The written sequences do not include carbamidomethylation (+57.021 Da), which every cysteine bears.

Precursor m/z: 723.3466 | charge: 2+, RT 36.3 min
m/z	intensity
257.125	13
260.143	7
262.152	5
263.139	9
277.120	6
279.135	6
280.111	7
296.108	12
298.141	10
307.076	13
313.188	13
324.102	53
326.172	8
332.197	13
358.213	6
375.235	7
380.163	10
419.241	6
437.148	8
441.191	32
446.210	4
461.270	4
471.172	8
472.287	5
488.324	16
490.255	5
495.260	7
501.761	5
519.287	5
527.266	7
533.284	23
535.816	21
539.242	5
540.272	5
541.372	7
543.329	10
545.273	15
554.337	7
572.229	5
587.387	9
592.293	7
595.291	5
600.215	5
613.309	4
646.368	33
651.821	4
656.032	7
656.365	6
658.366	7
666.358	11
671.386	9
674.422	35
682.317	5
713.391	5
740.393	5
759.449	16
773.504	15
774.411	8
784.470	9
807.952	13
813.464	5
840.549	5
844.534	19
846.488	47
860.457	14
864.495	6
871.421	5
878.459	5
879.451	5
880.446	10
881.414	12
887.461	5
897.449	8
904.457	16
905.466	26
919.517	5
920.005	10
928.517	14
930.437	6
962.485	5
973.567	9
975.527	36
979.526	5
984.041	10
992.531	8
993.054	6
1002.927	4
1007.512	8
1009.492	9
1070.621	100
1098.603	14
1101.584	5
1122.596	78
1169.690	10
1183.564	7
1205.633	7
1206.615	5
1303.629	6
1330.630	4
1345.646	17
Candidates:
1. YCFESLLNRFP (near certain)
Mods: only the fixed ones
Molecular formula: C67H96N16O18S
Calculated monoisotopic mass: 1444.6809 Da
Intensity explained: 29%
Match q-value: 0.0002
Species: Myxococcus xanthus
Precursor neutral mass: 1444.679 Da
Cleavage: one end was not made by the enzyme
Residues the ladder does not order: Y1-C2
Fragment ions:
mz,ion
263.139,y2
296.108,a2
324.102,b2
419.241,y3
437.148,internal CFE
471.172,b3
533.284,y4
600.215,b4
646.368,y5
759.449,y6
846.488,y7
975.527,y8
1122.596,y9
1183.564,b9
1330.630,b10

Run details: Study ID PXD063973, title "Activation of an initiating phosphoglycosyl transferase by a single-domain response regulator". The sample was prepared from Myxococcus xanthus DK 1622. Recorded for this sample: strain: DK1622 background; material: cells. Proteins were subjected to digestion with trypsin. Mass spectrometer: Orbitrap Exploris 480. Fragmentation method: HCD.